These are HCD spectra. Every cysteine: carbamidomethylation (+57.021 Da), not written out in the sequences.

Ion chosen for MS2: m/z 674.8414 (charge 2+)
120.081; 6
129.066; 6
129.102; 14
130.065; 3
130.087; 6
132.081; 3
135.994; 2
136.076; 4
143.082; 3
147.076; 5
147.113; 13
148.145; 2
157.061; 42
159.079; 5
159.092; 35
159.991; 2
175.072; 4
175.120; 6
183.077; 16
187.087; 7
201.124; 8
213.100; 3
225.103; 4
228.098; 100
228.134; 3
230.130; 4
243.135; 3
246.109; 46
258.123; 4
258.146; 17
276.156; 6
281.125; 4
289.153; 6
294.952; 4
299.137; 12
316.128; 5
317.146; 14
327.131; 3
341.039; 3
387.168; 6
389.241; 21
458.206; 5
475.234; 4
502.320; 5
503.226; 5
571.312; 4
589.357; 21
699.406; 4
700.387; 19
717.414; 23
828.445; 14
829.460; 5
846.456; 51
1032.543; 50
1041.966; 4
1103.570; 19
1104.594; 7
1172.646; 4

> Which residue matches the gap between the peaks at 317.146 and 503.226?
It works out to 186.080, which fits tryptophan (W) (residue mass 186.079).

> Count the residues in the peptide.
Peptide length = 12 residues.

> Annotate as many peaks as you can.
147.113 (y1+); 276.156 (y2+); 389.241 (y3+); 502.320 (y4+); 589.357 (y5+); 717.414 (y6+); 846.456 (y7+); 1032.543 (y8+); 1103.570 (y9+); 175.072 (b2+); 246.109 (b3+); 317.146 (b4+); 503.226 (b5+); 129.102 (y1-H2O+); 130.087 (y1-NH3+); 258.146 (y2-H2O+); 699.406 (y6-H2O+); 700.387 (y6-NH3+); 828.445 (y7-H2O+); 157.061 (b2-H2O+); 228.098 (b3-H2O+); 299.137 (b4-H2O+); 147.076 (a2+); 289.153 (a4+); 475.234 (a5+); 143.082 (int(AA)); 159.079 (int(SA)); 201.124 (int(SL)); 230.130 (int(AW-CO)); 243.135 (int(LE)); 258.123 (int(AW)); 316.128 (int(WE)); 387.168 (int(AWE)); 458.206 (int(AAWE)); 159.092 (Imm-W)

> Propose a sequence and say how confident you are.
SSAAWEQSLLEK, probability 0.99